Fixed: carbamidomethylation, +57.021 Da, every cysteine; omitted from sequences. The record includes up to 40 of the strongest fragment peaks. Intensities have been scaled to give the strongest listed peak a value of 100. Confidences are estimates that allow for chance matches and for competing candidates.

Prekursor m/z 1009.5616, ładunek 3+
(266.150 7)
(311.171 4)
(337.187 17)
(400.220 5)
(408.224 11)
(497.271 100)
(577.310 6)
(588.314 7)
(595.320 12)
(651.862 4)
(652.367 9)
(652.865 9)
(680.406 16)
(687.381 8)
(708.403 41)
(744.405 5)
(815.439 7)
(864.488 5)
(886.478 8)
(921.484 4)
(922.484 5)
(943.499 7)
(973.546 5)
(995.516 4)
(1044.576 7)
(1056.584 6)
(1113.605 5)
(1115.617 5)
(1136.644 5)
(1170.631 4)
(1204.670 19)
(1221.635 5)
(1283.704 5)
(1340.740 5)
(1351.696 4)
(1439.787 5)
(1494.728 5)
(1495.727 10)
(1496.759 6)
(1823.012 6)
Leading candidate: AAQFGLVGAAGLGGLGVGGLGVPGVGGLGGIPPAAAA - high
Calculated monoisotopic mass: 3025.6713 Da
Error: -2.7 ppm
Share of listed intensity explained: 59%
Source protein: Elastin (ELN, P15502)
Residues: 698-734
Species: Homo sapiens
Precursor neutral mass: 3025.663 Da
Residues whose order the peaks leave open: A1-L6, G18-V22, P23-I31, P33-A37
Peak assignments: 497.271 is y6; 1204.670 is y15; 337.187 is internal PPAA; 408.224 is internal PPAAA; 687.381 is b7; 886.478 is b10; 266.150 is internal PPA; 943.499 is b11; 588.314 is b6; 815.439 is b9; 1823.012 is b22; 1056.584 is b12; 1113.605 is b13; 400.220 is y5; 1439.787 is b17; 744.405 is b8; 1283.704 is b15; 1340.740 is b16; 311.171 is internal GVPG; 1170.631 is b14

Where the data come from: The sample was prepared from Homo sapiens. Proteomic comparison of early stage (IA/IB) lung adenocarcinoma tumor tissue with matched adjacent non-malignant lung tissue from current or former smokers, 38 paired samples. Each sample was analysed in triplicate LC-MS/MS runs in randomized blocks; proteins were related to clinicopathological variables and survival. Frozen tissue, N-glycan release, ethanol protein precipitation; urea denaturation, DTT/IAA, Lys-C/trypsin digestion, C18 desalting; nanoAcquity UHPLC with Q Exactive Plus, data-dependent acquisition (top 15), label-free, technical triplicates. The sample: material: lung tissue; clinical group: lung adenocarcinoma tumor; method: nanoLC-MS/MS, Q Exactive Plus, data-dependent, label-free. Precursors were fragmented using HCD.